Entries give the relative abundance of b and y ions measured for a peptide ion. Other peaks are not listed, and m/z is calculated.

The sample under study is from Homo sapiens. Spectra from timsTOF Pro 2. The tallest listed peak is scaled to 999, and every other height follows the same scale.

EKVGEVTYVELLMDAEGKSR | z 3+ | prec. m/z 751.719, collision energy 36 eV
357.213 143 b3
372.200 188 b7^2+
414.235 370 b4
447.211 253 y8^2+
447.267 506 y4
453.732 415 b8^2+
503.266 324 b9^2+
503.753 240 y9^2+
543.277 311 b5
560.295 460 y10^2+
567.787 649 b10^2+
576.310 65 y5
624.330 169 b11^2+
624.816 169 y11^2+
642.346 149 b6
647.347 260 y6
674.350 324 y12^2+
743.393 156 b7
746.392 71 b13^2+
755.882 156 y13^2+
762.374 999 y7
806.406 519 y14^2+
839.424 162 b15^2+
855.940 143 y15^2+
893.415 493 y8
906.457 169 b8
948.972 383 y17^2+
998.506 65 y18^2+
1005.525 84 b9
1006.499 78 y9
1062.554 143 y19^2+
1119.583 71 y10
1134.568 78 b10
1247.652 285 b11
1248.625 71 y11
1347.694 65 y12
1510.757 130 y13

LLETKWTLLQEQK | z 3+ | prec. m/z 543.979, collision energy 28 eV
275.171 301 y2
404.214 247 y3
532.273 381 y4
587.335 242 y9^2+
637.859 322 y10^2+
645.357 999 y5
702.380 210 y11^2+
742.411 215 b12^2+
758.441 118 y6
758.922 344 y12^2+
771.440 113 b6
859.488 118 y7
872.488 54 b7
985.572 172 b8
1045.568 59 y8
1274.710 231 y10

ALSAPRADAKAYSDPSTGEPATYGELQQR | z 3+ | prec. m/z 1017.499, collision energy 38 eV
544.320 723 y4
581.796 190 y10^2+
709.357 861 b14^2+
944.955 207 b19^2+
1065.532 517 y9
1161.056 999 b23^2+
1162.585 207 y10

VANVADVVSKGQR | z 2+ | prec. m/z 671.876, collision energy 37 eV
285.156 528 b3
575.326 207 y5
773.463 245 y7
888.490 659 y8
959.527 999 y9
1172.638 226 y11

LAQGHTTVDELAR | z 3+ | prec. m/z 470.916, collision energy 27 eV
359.240 102 y3
462.233 102 b9^2+
488.283 398 y4
521.270 231 y9^2+
549.781 213 y10^2+
603.310 999 y5
608.315 92 b6
649.328 601 y12^2+
702.378 222 y6
803.426 574 y7
904.473 416 y8
1041.532 92 y9
1052.501 222 b10
1098.554 213 y10

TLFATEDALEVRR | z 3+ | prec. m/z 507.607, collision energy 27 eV
372.230 429 y6^2+
429.743 405 y7^2+
494.265 429 y8^2+
544.788 999 y9^2+
580.307 396 y10^2+
653.841 595 y11^2+
743.452 380 y6
1159.607 91 y10

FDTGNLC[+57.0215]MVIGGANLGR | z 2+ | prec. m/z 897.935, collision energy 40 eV
232.140 39 y2
263.103 221 b2
345.224 175 y3
364.150 103 b3
421.172 71 b4
459.267 36 y4
530.305 210 y5
535.215 214 b5
587.326 139 y6
644.347 999 y7
648.299 332 b6
757.432 842 y8
808.329 235 b7
856.500 371 y9
939.370 82 b8
987.540 450 y10
1038.438 275 b9
1147.571 257 y11
1151.522 139 b10
1208.544 36 b11
1260.655 218 y12
1374.698 157 y13
1431.719 36 y14

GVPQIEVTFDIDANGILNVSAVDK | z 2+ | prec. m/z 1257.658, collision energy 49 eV
361.208 639 y3
432.245 919 y4
495.293 420 b5
519.277 699 y5
618.346 500 y6
624.335 739 b6
723.404 939 b7
732.389 440 y7
845.473 460 y8
971.520 200 b9
1015.578 500 y10
1086.547 440 b10
1199.631 440 b11
1385.695 999 b13
1669.843 759 b16

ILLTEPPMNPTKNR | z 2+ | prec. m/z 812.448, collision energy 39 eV
227.175 455 b2
289.162 164 y2
340.259 405 b3
441.307 139 b4
570.350 948 b5
615.357 936 y5
667.403 177 b6
729.400 126 y6
895.496 291 b8
957.493 594 y8
1054.546 999 y9
1183.589 329 y10
1284.636 303 y11
1397.721 126 y12

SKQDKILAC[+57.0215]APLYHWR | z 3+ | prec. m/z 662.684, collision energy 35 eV
344.193 405 b3
361.198 168 y2
407.245 238 b7^2+
436.232 999 y6^2+
442.764 839 b8^2+
459.220 349 b4
471.751 426 y7^2+
498.257 384 y3
522.779 251 b9^2+
551.766 175 y8^2+
558.298 517 b10^2+
587.285 678 y9^2+
587.315 182 b5
606.824 608 b11^2+
643.827 447 y10^2+
661.320 447 y4
663.366 217 b12^2+
700.369 314 y11^2+
700.399 175 b6
764.416 293 y12^2+
774.405 259 y5
813.483 398 b7
871.457 580 y6
884.520 293 b8
885.959 238 y14^2+
942.494 265 y7
1044.551 189 b9
1102.525 154 y8
1115.588 363 b10
1173.562 314 y9
1286.646 70 y10
1399.730 70 y11